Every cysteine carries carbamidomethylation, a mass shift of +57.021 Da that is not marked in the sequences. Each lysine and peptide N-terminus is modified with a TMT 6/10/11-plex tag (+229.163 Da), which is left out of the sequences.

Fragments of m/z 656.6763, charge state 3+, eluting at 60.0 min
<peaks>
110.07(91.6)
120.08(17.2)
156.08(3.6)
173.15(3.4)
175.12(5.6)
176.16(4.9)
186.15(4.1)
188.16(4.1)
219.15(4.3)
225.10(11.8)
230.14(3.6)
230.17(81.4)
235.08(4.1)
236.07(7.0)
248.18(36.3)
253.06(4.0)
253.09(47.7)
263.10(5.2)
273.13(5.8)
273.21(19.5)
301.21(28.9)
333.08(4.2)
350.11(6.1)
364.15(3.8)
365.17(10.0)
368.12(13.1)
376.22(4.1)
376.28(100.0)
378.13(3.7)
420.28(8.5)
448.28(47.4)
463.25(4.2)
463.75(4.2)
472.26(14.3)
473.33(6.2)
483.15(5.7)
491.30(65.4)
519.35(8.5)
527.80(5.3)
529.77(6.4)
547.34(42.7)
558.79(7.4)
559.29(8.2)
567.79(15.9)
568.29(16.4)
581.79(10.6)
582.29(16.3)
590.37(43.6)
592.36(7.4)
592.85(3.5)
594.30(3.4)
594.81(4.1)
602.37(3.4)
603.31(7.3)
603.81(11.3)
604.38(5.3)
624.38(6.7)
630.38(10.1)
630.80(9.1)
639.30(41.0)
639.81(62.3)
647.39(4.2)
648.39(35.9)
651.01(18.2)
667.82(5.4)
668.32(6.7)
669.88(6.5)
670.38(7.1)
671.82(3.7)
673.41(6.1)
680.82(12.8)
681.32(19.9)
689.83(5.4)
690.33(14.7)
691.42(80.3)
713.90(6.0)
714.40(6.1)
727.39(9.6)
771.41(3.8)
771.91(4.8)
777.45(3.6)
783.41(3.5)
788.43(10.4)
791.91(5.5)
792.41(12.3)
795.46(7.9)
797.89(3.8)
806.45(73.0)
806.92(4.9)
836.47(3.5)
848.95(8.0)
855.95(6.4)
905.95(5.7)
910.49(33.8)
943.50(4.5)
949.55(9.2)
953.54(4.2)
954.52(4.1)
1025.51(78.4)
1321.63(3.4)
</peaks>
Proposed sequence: AFVTFDDHDTVDK
Probability: 0.99
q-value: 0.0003 | Precursor neutral mass: 1967.007 Da | Cleavage: one end was not made by the enzyme | Order not fixed by the main ion series: none
Fragment ions: 376.28: y1; 491.30: y2; 590.37: y3; 691.42: y4; 806.45: y5; 943.50: y6; 472.26: y6++; 529.77: y7++; 301.21: b1; 448.28: b2; 547.34: b3; 648.39: b4; 795.46: b5; 910.49: b6; 1025.51: b7; 581.79: b8++; 639.30: b9++; 689.83: b10++; 673.41: y4-H2O; 788.43: y5-H2O; 463.25: y6-H2O++; 630.38: b4-H2O; 777.45: b5-H2O; 680.82: b10-H2O++; 273.21: a1; 420.28: a2; 519.35: a3; 651.01: p-NH3+++; 225.10: internal-DH-CO; 253.09: internal-DH; 263.10: internal-FD; 364.15: internal-TFD; 368.12: internal-DDH; 378.13: internal-FDD; 483.15: internal-DDHD; 110.07: imm. H; 120.08: imm. F; 230.17: intact tag; 463.75: y6-H2O++ isotope; 639.81: b9++ isotope; 681.32: b10-H2O++ isotope

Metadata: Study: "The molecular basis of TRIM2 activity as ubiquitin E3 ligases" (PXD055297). Organisms in this study: Homo sapiens and Mus musculus. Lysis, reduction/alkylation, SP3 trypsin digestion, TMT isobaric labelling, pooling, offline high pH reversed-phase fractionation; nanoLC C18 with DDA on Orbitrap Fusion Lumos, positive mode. Recorded for this sample: method: TMT isobaric labelling, high pH reversed-phase fractionation, nanoLC-MS/MS DDA; fraction: fraction 11. Digest: trypsin. The technique used to fragment the peptides was HCD.